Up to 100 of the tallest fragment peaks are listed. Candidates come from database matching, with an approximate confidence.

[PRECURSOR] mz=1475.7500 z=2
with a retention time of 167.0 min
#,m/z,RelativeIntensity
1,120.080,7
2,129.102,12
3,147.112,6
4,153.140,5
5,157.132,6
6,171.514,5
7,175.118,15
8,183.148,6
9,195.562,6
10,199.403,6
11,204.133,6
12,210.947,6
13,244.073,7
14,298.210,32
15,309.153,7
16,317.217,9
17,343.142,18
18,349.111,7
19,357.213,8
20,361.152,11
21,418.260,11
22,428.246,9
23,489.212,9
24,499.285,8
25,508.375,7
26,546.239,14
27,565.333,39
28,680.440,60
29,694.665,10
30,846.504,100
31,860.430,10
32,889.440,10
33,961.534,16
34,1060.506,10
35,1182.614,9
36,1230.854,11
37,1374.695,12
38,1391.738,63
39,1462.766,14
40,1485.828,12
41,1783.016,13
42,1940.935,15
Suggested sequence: AIIISGGPNSVYAEDAPWFDPAIFTIGK with an M+1 precursor (prob. 90%)
Theoretical neutral mass: 2948.4960 Da
Protein: GMP synthase [glutamine-hydrolyzing] (GMPS, P49915)
Organism: Homo sapiens
Observed mass: 2949.485 Da (M+1 peak)
Order not shown by the fragments: A1-I3, I4-V11, A13-D15, P17-F19, P21-I23
Matched peaks:
- 147.112: y1
- 204.133: y2
- 317.217: y3
- 418.260: y4
- 565.333: y5
- 846.504: y8
- 961.534: y9
- 1391.738: y12
- 1462.766: y13
- 889.440: y16^2
- 1940.935: y17
- 298.210: b3
- 129.102: y1-H2O
- 1374.695: y12-NH3
- 157.132: a2
- 120.080: immonium F

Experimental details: The specimen is from Homo sapiens. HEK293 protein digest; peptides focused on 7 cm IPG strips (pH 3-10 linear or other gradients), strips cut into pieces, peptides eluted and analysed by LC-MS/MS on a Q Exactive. Recorded for this sample: run type: fraction series; strain: HEK293; material: cells; dose: 1 mg peptide; fraction: 01. The proteins were cleaved with trypsin. Fragmentation method: HCD.